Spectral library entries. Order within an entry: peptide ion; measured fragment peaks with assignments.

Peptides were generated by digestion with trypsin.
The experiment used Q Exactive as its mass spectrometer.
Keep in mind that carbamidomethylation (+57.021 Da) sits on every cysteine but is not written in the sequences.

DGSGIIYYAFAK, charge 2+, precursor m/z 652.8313
120.081, 61 "F immonium"
127.051, 14
129.103, 46 "y1-H2O"
130.086, 22 "y1-NH3"
136.076, 71 "Y immonium"
143.119, 21 "GI-CO internal"
145.061, 40 "a2"
147.113, 53 "y1"
171.113, 16 "GI internal"
173.056, 52 "b2"
173.128, 17
218.150, 49 "y2"
219.113, 17 "AF internal"
235.107, 21 "YA internal"
242.077, 35 "b3-H2O"
249.160, 24 "IY-CO internal"
258.145, 16 "SGI internal"
260.088, 14 "b3"
277.155, 29 "IY internal"
281.089, 13
299.098, 100 "b4-H2O"
299.136, 18
317.110, 44 "b4"
327.134, 30 "YY internal"
328.148, 18
363.186, 19
365.218, 57 "y3"
366.178, 14
382.177, 14 "YAF internal"
384.188, 26
398.172, 46 "YYA internal"
402.199, 24
436.257, 48 "y4"
440.216, 24 "IYY internal"
573.326, 86
599.319, 42 "y5"
720.393, 50
762.381, 48 "y6"
833.474, 16
875.464, 59 "y7"
Confidence: 99%

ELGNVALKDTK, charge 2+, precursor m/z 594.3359
84.045, 9 "E-H2O immonium"
84.081, 37 "K-NH3 immonium"
86.097, 31 "L/I immonium"
110.072, 17
120.081, 13
129.103, 56 "y1-H2O"
130.087, 13 "y1-NH3"
147.113, 35 "y1"
172.072, 18 "GN internal"
186.124, 9
197.129, 33
204.135, 31
215.140, 100 "a2"
225.124, 29 "b2-H2O"
230.150, 10 "y2-H2O"
243.134, 22 "b2"
248.161, 58 "y2"
271.140, 10 "GNV internal"
342.179, 10 "GNVA internal"
351.166, 19
351.203, 32
363.188, 20 "y3"
368.193, 10
396.188, 12 "b4-H2O"
428.250, 16 "ALKD internal"
491.283, 27 "y4"
495.257, 26 "b5-H2O"
529.299, 10
576.323, 28
604.367, 30 "y5"
675.404, 73 "y6"
698.386, 18
703.405, 55
774.472, 28 "y7"
802.429, 11
888.513, 9 "y8"
922.499, 12 "b9-H2O"
928.520, 10 "y9-NH3"
945.540, 68 "y9"
1169.655, 10
Confidence: 99%